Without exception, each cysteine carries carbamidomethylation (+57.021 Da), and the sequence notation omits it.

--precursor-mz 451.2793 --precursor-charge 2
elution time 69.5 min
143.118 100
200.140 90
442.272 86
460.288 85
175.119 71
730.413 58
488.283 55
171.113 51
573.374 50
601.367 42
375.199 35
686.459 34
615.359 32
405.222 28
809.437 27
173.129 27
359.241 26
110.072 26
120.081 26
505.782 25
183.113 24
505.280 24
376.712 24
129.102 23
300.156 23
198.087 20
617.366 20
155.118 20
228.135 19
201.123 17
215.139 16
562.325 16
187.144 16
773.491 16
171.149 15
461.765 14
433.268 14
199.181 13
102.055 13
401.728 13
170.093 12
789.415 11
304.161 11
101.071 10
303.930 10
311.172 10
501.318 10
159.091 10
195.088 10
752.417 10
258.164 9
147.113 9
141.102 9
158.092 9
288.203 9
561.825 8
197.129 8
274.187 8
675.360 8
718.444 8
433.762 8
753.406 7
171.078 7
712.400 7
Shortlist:
- QSLLTAIR (0.99)
Matched intensity: 28%
From protein: Cordon-bleu protein-like 1 (Cobll1, Q3UMF0)
Taxon: Mus musculus
Order not fixed by the main ion series: none
Interpreted peaks: a1 = 101.071, y1-NH3 = 158.092, y1 = 175.119, b2-H2O = 198.087, y2 = 288.203, b3-H2O = 311.172, y3 = 359.241, b4 = 442.272, y4 = 460.288, y5 = 573.374, y6 = 686.459, y7 = 773.491
Apparently also in the isolation window: GLEILAER, 2+, precursor 450.76. Ions: b2 = 171.113, b3 = 300.156, y2 = 304.161, y3 = 375.199, y4 = 488.283, y5 = 601.367, y6 = 730.413

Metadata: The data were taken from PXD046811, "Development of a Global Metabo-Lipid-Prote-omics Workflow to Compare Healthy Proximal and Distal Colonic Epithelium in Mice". The sample derives from Mus musculus. The sample: genotype: wild type; health: healthy. Proteins were digested with trypsin. Spectra were recorded on Q Exactive HF-X using HCD fragmentation.